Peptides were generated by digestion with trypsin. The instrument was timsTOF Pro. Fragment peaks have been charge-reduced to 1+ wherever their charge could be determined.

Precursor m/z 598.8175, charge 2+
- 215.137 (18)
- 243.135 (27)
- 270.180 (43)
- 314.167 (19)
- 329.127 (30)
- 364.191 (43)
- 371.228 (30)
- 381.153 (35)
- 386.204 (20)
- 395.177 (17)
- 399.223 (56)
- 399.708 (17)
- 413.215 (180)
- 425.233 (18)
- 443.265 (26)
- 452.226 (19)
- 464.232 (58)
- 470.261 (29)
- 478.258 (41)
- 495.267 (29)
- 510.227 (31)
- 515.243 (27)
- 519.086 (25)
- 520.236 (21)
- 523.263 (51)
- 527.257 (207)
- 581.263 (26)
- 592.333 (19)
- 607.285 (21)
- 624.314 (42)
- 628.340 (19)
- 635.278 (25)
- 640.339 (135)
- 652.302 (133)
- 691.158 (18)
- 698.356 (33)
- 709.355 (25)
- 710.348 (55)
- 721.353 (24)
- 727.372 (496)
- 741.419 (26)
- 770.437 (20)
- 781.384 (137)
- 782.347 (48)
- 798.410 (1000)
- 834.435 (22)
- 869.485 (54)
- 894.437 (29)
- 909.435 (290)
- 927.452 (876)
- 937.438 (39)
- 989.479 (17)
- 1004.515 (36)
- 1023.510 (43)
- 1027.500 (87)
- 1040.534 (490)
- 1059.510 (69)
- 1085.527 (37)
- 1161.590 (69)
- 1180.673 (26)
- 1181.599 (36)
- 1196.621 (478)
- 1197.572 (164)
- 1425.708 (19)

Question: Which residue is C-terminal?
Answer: Lysine (K)

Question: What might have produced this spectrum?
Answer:
* GVIEASINHEK [confident, 99%]

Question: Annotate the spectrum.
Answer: [(215.137, "internal IE-CO"), (243.135, "internal IE"), (270.180, "b3"), (364.191, "y6^2"), (371.228, "a4"), (381.153, "internal NHE"), (386.204, "internal ASIN"), (399.223, "b4"), (399.708, "y7^2"), (413.215, "y3"), (452.226, "internal SINH"), (464.232, "y8^2"), (470.261, "b5"), (510.227, "y4-NH3"), (527.257, "y4"), (640.339, "y5"), (709.355, "y6-H2O"), (710.348, "y6-NH3"), (727.372, "y6"), (781.384, "y7-NH3"), (798.410, "y7"), (909.435, "y8-H2O"), (927.452, "y8"), (1023.510, "y9-NH3"), (1040.534, "y9"), (1196.621, "precursor")]

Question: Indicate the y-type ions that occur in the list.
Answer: y3, y4, y5, y6, y7, y8 and y9.

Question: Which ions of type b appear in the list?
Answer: b3, b4 and b5.